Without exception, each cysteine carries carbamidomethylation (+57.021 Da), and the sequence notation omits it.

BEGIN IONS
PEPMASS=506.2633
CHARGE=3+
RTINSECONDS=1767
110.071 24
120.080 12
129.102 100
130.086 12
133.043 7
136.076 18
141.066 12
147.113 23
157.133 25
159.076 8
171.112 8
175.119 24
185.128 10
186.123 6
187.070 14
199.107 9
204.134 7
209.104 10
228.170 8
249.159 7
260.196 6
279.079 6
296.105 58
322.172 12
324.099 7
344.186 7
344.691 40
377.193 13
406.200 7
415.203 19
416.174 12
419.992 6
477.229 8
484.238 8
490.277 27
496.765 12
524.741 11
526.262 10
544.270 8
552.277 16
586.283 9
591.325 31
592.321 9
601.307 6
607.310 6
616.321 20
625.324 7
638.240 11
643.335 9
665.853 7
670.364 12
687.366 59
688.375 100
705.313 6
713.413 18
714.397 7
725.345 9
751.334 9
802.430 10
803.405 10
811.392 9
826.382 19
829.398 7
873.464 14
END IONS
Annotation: 175.119 = y1; 377.193 = y2; 490.277 = y3; 591.325 = y4; 688.375 = y5; 344.691 = y5^2+; 803.405 = y6; 552.277 = y9^2+; 616.321 = y10^2+; 665.853 = y11^2+; 187.070 = b2; 586.283 = b6; 829.398 = b8; 415.203 = b8^2+; 670.364 = y5-H2O; 607.310 = y10-H2O^2+; 199.107 = b4-NH3^2+; 811.392 = b8-H2O; 406.200 = b8-H2O^2+; 159.076 = a2; 416.174 = internal-GDKD
Ranked matches:
1. ADVKGDKDPTLW(ox)R (90%)
Mods: oxidation on W12
Chemical formula: C66H105N19O22
Backbone bonds with an ion: 10 of 12
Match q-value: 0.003
Precursor neutral mass: 1515.768 Da
Stretches of unproven order: A1-D2, G5-D6

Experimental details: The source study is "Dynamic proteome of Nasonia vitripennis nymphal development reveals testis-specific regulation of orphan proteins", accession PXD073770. Source species: Nasonia vitripennis. The sample was digested using trypsin. The experiment used Q Exactive HF as its mass spectrometer.